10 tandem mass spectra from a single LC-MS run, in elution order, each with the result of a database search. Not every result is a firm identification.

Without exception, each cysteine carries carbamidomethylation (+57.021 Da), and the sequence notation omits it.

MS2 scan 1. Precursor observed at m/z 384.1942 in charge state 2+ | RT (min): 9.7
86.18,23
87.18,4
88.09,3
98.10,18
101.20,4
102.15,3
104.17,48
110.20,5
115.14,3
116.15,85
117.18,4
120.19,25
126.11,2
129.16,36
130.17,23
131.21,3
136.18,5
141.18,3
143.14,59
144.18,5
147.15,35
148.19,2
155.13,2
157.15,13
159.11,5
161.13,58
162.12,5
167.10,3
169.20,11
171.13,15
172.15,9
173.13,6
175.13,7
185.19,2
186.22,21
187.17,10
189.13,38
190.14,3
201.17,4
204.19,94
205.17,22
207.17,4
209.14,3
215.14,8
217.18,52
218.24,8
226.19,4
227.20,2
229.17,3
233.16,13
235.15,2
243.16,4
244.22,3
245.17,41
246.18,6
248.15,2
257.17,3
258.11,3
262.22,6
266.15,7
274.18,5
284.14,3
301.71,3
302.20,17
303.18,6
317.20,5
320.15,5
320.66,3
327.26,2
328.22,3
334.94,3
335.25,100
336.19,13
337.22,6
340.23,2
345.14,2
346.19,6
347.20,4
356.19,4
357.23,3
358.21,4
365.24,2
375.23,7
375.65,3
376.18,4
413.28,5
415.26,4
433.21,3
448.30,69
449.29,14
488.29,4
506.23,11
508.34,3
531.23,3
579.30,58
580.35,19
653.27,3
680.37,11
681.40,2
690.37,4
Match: STMLMGK (near certain)
Mods: none | Formula: C31H58N8O10S2 | Theoretical neutral mass: 766.3717 Da | Error: +2.8 ppm | Cleavages seen: 6 of 6 | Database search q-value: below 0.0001 | Observed mass: 766.374 Da
Fragment ions: 147.15 -> y1, 204.19 -> y2, 335.25 -> y3, 448.30 -> y4, 579.30 -> y5, 680.37 -> y6, 189.13 -> b2, 320.15 -> b3, 433.21 -> b4, 129.16 -> y1-H2O, 186.22 -> y2-H2O, 317.20 -> y3-H2O, 171.13 -> b2-H2O, 302.20 -> b3-H2O, 415.26 -> b4-H2O, 161.13 -> a2, 86.18 -> Imm-L/I, 104.17 -> Imm-M, 449.29 -> y4 13C, 580.35 -> y5 13C, 681.40 -> y6 13C

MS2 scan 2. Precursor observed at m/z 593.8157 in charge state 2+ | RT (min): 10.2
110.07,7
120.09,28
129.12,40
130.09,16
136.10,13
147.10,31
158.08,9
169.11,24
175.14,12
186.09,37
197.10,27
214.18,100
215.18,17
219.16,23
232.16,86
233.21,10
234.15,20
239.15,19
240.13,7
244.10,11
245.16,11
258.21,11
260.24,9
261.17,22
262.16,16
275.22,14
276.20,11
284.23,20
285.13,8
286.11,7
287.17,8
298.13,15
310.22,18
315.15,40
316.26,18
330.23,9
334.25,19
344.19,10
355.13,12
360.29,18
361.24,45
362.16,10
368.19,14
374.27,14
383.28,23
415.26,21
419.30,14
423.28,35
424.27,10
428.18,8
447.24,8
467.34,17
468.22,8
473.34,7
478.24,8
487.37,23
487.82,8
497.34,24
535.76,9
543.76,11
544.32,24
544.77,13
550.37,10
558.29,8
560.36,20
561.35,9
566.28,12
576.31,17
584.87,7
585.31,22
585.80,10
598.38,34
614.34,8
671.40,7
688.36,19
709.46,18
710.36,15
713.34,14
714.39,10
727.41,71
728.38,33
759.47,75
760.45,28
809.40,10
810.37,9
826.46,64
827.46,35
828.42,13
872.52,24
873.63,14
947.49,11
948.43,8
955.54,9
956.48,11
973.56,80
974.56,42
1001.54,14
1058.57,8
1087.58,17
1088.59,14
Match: VNFVETHVNK (near certain)
Mods: none | Formula: C53H83N15O16 | Theoretical neutral mass: 1185.6142 Da | Error: +2.2 ppm | Cleavages seen: 9 of 9 | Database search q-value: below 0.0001 | Observed mass: 1185.617 Da
Fragment ions: 147.10 -> y1, 261.17 -> y2, 360.29 -> y3, 497.34 -> y4, 598.38 -> y5, 727.41 -> y6, 826.46 -> y7, 973.56 -> y8, 487.37 -> y8 2+, 1087.58 -> y9, 544.32 -> y9 2+, 214.18 -> b2, 361.24 -> b3, 129.12 -> y1-H2O, 955.54 -> y8-H2O, 956.48 -> y8-NH3, 197.10 -> b2-NH3, 344.19 -> b3-NH3, 809.40 -> b7-H2O, 186.09 -> a2, 584.87 -> prec-H2O 2+, 110.07 -> Imm-H, 120.09 -> Imm-F, 362.16 -> b3 13C, 728.38 -> y6 13C, 974.56 -> y8 13C, 1088.59 -> y9 13C

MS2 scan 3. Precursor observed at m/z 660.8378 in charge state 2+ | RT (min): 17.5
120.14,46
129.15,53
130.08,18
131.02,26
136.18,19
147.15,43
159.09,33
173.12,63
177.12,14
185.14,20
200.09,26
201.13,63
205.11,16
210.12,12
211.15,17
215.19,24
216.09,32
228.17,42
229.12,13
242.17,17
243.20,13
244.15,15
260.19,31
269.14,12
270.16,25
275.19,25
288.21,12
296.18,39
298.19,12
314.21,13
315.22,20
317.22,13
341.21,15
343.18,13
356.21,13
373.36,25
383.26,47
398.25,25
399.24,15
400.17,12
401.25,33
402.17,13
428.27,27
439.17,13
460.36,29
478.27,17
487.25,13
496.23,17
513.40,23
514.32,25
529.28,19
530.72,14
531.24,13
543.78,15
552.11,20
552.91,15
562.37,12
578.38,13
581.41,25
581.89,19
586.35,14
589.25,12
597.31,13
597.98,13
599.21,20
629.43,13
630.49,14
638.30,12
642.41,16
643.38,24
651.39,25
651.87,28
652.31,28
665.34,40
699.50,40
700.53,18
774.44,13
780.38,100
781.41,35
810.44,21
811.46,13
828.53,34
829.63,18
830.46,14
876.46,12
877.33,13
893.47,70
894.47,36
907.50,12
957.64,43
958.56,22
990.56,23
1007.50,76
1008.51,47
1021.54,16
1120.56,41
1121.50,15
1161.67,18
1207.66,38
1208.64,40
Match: ISINIDSTNSEK (near certain)
Mods: none | Formula: C54H93N15O23 | Theoretical neutral mass: 1319.6569 Da | Error: +3.2 ppm | Cleavages seen: 8 of 11 | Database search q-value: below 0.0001 | Observed mass: 1319.661 Da
Fragment ions: 147.15 -> y1, 578.38 -> y5, 665.34 -> y6, 780.38 -> y7, 893.47 -> y8, 1007.50 -> y9, 1120.56 -> y10, 1207.66 -> y11, 201.13 -> b2, 314.21 -> b3, 428.27 -> b4, 129.15 -> y1-H2O, 876.46 -> y8-NH3, 296.18 -> b3-H2O, 638.30 -> b6-H2O, 173.12 -> a2, 513.40 -> a5, 651.87 -> prec-H2O 2+, 781.41 -> y7 13C, 894.47 -> y8 13C, 1008.51 -> y9 13C, 1121.50 -> y10 13C

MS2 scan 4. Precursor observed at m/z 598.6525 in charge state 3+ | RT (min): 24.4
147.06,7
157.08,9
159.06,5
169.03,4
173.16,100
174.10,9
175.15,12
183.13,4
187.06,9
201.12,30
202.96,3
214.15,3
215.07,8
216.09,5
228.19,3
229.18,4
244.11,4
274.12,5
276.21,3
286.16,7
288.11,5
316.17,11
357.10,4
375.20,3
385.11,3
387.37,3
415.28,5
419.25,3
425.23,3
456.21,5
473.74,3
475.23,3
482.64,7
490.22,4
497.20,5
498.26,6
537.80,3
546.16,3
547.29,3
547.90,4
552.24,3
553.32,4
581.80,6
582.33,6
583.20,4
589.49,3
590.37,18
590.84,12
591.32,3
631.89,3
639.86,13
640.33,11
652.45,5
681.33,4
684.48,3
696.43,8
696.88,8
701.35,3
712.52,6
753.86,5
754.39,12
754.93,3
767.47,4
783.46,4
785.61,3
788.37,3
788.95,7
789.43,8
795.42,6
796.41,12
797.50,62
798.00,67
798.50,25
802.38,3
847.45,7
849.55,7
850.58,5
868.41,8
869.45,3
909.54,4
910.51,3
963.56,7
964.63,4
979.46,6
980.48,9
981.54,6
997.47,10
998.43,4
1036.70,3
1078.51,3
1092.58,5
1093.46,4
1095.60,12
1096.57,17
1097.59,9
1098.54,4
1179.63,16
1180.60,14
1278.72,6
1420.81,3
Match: TVSDIVSENHDPIIVR (near certain)
Mods: none | Formula: C77H128N22O27 | Theoretical neutral mass: 1792.9319 Da | Error: +2.1 ppm | Cleavages seen: 12 of 15 | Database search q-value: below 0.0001 | Observed mass: 1792.936 Da
Fragment ions: 175.15 -> y1, 274.12 -> y2, 387.37 -> y3, 712.52 -> y6, 849.55 -> y7, 963.56 -> y8, 1092.58 -> y9, 1179.63 -> y10, 1278.72 -> y11, 639.86 -> y11 2+, 696.88 -> y12 2+, 754.39 -> y13 2+, 797.50 -> y14 2+, 201.12 -> b2, 288.11 -> b3, 157.08 -> y1-H2O, 183.13 -> b2-H2O, 498.26 -> b5-H2O, 173.16 -> a2, 590.37 -> y10 2+ or b11-H2O 2+, 850.58 -> y7 13C, 964.63 -> y8 13C, 1093.46 -> y9 13C, 1180.60 -> y10 13C

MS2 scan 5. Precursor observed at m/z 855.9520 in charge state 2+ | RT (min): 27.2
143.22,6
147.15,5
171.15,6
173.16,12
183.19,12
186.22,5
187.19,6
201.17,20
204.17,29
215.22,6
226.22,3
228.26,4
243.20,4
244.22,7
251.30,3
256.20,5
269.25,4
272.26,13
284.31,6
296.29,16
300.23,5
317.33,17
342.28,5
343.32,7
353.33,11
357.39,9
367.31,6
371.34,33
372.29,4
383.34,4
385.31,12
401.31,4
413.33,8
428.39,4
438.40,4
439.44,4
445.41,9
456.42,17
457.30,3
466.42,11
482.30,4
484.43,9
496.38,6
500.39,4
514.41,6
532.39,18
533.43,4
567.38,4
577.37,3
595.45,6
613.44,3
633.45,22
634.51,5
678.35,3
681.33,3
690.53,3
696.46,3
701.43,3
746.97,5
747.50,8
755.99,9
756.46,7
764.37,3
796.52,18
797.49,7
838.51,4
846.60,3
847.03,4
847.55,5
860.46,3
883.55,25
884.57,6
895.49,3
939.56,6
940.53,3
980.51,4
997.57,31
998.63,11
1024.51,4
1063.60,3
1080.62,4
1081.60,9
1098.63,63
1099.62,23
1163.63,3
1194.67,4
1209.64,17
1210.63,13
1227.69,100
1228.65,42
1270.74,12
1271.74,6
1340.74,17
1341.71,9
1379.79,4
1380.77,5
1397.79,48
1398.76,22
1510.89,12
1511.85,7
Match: VTLGIETNSYTSQIGK (near certain)
Mods: none | Formula: C74H123N19O27 | Theoretical neutral mass: 1709.8836 Da | Error: +3.4 ppm | Cleavages seen: 14 of 15 | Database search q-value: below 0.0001 | Observed mass: 1709.889 Da
Fragment ions: 147.15 -> y1, 204.17 -> y2, 317.33 -> y3, 445.41 -> y4, 532.39 -> y5, 633.45 -> y6, 796.52 -> y7, 883.55 -> y8, 997.57 -> y9, 1098.63 -> y10, 1227.69 -> y11, 1340.74 -> y12, 1397.79 -> y13, 1510.89 -> y14, 755.99 -> y14 2+, 201.17 -> b2, 371.34 -> b4, 484.43 -> b5, 613.44 -> b6, 186.22 -> y2-H2O, 187.19 -> y2-NH3, 300.23 -> y3-NH3, 428.39 -> y4-NH3, 514.41 -> y5-H2O, 980.51 -> y9-NH3, 1080.62 -> y10-H2O, 1081.60 -> y10-NH3, 1209.64 -> y11-H2O, 1379.79 -> y13-H2O, 1380.77 -> y13-NH3, 183.19 -> b2-H2O, 296.29 -> b3-H2O, 353.33 -> b4-H2O, 466.42 -> b5-H2O, 595.45 -> b6-H2O, 696.46 -> b7-H2O, 173.16 -> a2, 343.32 -> a4, 456.42 -> a5, 847.03 -> prec-H2O 2+, 372.29 -> b4 13C, 533.43 -> y5 13C, 634.51 -> y6 13C, 797.49 -> y7 13C, 884.57 -> y8 13C, 998.63 -> y9 13C, 1099.62 -> y10 13C, 1228.65 -> y11 13C, 1341.71 -> y12 13C, 1398.76 -> y13 13C, 1511.85 -> y14 13C

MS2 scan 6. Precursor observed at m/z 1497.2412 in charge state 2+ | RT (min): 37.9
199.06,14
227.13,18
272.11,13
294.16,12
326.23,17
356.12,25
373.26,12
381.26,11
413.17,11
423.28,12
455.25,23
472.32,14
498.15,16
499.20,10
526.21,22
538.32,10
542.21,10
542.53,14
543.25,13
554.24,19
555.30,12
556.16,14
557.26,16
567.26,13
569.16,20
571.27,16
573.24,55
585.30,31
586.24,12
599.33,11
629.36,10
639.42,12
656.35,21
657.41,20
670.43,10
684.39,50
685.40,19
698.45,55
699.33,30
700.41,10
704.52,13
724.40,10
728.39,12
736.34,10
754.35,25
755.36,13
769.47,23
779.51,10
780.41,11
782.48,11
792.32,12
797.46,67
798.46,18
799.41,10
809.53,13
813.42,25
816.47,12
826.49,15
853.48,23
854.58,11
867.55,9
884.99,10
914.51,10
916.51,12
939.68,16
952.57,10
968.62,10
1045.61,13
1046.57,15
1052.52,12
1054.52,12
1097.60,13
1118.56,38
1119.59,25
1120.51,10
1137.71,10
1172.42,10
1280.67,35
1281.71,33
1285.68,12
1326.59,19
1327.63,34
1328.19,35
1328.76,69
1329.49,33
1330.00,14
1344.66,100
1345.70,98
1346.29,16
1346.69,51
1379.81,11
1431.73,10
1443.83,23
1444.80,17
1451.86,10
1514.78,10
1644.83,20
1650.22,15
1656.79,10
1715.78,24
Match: IIVGDAEVPEEVVEAVPEPM[Oxidation]ATEPAEEK (very likely)
Mods: oxidation on M20 | Formula: C130H209N29O49S | Theoretical neutral mass: 2992.4475 Da | Error: +6.8 ppm | Cleavages seen: 9 of 27 | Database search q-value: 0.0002 | Observed mass: 2992.468 Da
Fragment ions: 573.24 -> y5, 1118.56 -> y10, 1344.66 -> y12, 1443.83 -> y13, 1514.78 -> y14, 227.13 -> b2, 326.23 -> b3, 698.45 -> b7, 797.46 -> b8, 684.39 -> y6-H2O, 1326.59 -> y12-H2O, 1327.63 -> y12-NH3, 779.51 -> b8-H2O, 670.43 -> a7, 769.47 -> a8, 1451.86 -> a14, 699.33 -> b7 13C, 798.46 -> b8 13C, 1119.59 -> y10 13C, 1345.70 -> y12 13C, 1444.80 -> y13 13C

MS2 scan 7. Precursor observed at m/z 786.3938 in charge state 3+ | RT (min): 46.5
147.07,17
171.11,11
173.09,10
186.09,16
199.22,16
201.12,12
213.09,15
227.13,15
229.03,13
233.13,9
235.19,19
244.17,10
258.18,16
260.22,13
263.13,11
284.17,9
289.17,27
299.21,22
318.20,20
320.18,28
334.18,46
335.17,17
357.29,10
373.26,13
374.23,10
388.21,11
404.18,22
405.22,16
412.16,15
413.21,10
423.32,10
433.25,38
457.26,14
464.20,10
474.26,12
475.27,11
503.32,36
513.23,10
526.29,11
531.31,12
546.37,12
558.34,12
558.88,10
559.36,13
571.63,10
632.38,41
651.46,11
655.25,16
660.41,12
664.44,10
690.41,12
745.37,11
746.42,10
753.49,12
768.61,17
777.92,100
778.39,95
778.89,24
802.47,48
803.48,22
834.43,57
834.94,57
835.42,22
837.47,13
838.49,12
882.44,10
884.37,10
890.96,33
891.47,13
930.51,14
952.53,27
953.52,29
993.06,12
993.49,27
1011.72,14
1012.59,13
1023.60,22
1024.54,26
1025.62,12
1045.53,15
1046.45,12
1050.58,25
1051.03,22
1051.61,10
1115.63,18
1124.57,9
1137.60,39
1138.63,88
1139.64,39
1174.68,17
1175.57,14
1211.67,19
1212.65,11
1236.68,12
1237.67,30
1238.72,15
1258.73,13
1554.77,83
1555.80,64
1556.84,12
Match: SGIDGFILPDMSIEESKDYLK (near certain)
Mods: none | Formula: C105H165N23O36S | Theoretical neutral mass: 2356.1508 Da | Error: +3.7 ppm | Cleavages seen: 13 of 20 | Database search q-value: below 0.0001 | Observed mass: 2356.160 Da
Fragment ions: 147.07 -> y1, 260.22 -> y2, 423.32 -> y3, 334.18 -> y5 2+, 753.49 -> y6, 882.44 -> y7, 1124.57 -> y9, 1211.67 -> y10, 1554.77 -> y13, 777.92 -> y13 2+, 834.43 -> y14 2+, 890.96 -> y15 2+, 993.06 -> y17 2+, 1050.58 -> y18 2+, 258.18 -> b3, 373.26 -> b4, 690.41 -> b7, 412.16 -> b5-H2O, 1212.65 -> y10 13C, 1555.80 -> y13 13C

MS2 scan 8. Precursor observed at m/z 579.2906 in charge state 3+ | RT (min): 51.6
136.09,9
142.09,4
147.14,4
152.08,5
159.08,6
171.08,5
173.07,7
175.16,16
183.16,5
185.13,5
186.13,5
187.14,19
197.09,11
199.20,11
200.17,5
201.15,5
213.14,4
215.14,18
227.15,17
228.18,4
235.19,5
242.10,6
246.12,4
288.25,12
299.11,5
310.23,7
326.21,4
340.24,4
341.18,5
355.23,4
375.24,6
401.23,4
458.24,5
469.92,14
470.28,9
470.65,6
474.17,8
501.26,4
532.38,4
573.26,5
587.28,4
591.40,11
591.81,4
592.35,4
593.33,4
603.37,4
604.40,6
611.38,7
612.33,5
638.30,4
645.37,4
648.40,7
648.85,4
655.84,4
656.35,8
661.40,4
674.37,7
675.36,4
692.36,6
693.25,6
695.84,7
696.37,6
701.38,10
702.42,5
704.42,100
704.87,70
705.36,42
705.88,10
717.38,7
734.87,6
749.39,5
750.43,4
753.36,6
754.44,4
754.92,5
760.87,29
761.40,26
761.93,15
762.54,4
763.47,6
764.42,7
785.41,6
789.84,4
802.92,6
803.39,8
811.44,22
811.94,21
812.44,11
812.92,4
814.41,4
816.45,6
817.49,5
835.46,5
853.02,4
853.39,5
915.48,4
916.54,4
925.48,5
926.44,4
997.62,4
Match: EASIYTGVTIAEYYR (near certain)
Mods: none | Formula: C79H118N18O26 | Theoretical neutral mass: 1734.8465 Da | Error: +2.0 ppm | Cleavages seen: 7 of 14 | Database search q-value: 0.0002 | Observed mass: 1734.850 Da
Fragment ions: 175.16 -> y1, 501.26 -> y3, 701.38 -> y5, 814.41 -> y6, 915.48 -> y7, 288.25 -> b3, 401.23 -> b4, 704.42 -> b7-H2O, 803.39 -> b8-H2O, 136.09 -> Imm-Y, 702.42 -> y5 13C

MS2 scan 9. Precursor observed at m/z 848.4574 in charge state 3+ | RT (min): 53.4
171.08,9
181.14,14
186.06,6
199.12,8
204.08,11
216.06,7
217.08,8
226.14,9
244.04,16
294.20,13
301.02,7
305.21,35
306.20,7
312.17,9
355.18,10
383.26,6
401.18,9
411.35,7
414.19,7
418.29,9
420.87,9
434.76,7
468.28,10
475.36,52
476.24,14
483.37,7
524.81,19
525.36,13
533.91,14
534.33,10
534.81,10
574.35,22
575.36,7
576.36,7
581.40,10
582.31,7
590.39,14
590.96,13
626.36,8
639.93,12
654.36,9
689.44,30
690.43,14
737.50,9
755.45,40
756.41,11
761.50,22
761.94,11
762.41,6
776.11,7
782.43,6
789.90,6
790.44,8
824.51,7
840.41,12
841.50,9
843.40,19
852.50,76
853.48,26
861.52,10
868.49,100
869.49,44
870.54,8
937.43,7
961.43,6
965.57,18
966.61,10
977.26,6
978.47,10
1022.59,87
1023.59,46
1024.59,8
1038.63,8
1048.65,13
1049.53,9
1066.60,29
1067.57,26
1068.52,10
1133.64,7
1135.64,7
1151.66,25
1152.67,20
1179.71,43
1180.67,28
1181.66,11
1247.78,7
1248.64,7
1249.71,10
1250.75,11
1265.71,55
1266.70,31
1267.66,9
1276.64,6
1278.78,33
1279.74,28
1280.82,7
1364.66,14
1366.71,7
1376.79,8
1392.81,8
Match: MLRPQEIPTLVNEGLYDVGITGK (near certain)
Mods: none | Formula: C113H187N29O35S | Theoretical neutral mass: 2542.3465 Da | Error: +1.5 ppm | Cleavages seen: 16 of 22 | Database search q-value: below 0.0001 | Observed mass: 2542.350 Da
Fragment ions: 204.08 -> y2, 305.21 -> y3, 418.29 -> y4, 475.36 -> y5, 574.35 -> y6, 689.44 -> y7, 852.50 -> y8, 1022.59 -> y10, 1151.66 -> y11, 1265.71 -> y12, 1364.66 -> y13, 401.18 -> b3, 626.36 -> b5, 755.45 -> b6, 868.49 -> b7, 434.76 -> b7 2+, 1066.60 -> b9, 533.91 -> b9 2+, 1179.71 -> b10, 590.39 -> b10 2+, 1278.78 -> b11, 639.93 -> b11 2+, 1392.81 -> b12, 761.50 -> b13 2+, 1133.64 -> y11-H2O, 1248.64 -> y12-NH3, 383.26 -> b3-H2O, 737.50 -> b6-H2O, 1048.65 -> b9-H2O, 1038.63 -> a9, 965.57 -> y9 or b8, 476.24 -> y5 13C, 575.36 -> y6 13C, 690.43 -> y7 13C, 756.41 -> b6 13C, 853.48 -> y8 13C, 869.49 -> b7 13C, 1049.53 -> b9-H2O 13C, 1152.67 -> y11 13C, 1180.67 -> b10 13C, 1266.70 -> y12 13C, 1279.74 -> b11 13C

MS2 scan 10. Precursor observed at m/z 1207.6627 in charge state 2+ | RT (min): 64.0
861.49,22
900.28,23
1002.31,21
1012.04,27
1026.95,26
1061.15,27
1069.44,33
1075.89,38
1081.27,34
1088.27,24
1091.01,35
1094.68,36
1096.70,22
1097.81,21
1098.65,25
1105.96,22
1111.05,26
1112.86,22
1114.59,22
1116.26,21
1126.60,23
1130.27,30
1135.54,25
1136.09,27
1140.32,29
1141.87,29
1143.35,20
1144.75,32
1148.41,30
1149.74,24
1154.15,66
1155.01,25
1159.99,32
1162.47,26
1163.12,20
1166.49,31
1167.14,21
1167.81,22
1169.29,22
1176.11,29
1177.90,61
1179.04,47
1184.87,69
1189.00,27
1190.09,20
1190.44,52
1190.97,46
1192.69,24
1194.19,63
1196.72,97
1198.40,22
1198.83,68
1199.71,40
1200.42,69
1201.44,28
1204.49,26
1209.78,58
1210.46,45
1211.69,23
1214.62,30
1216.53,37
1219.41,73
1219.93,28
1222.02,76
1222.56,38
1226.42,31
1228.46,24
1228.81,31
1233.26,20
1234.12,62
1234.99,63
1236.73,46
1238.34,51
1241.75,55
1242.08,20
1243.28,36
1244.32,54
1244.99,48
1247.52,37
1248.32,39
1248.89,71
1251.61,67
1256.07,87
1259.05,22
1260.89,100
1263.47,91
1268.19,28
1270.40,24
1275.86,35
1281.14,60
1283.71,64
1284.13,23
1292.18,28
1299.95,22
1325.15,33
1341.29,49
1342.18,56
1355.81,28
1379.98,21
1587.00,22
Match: VGATCAGLVADMQILSLQIAALAK (toss-up)
Observed mass: 2413.311 Da
Fragment ions: 1198.83 -> prec-H2O 2+

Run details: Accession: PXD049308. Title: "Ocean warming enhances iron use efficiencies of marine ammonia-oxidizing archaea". The sample under study is from Nitrosopumilus maritimus SCM1. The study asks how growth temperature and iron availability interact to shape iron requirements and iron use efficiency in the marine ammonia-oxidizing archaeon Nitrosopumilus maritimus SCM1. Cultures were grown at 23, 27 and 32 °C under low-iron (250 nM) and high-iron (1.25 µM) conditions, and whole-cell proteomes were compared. Recorded for this sample: strain: SCM1; material: whole cells; medium: trace metal clean medium with 1 mM ammonia. Proteolysis was carried out with trypsin. MS/MS acquired on Orbitrap Fusion. Low-resolution MS/MS; allow 0.5 m/z on fragment masses.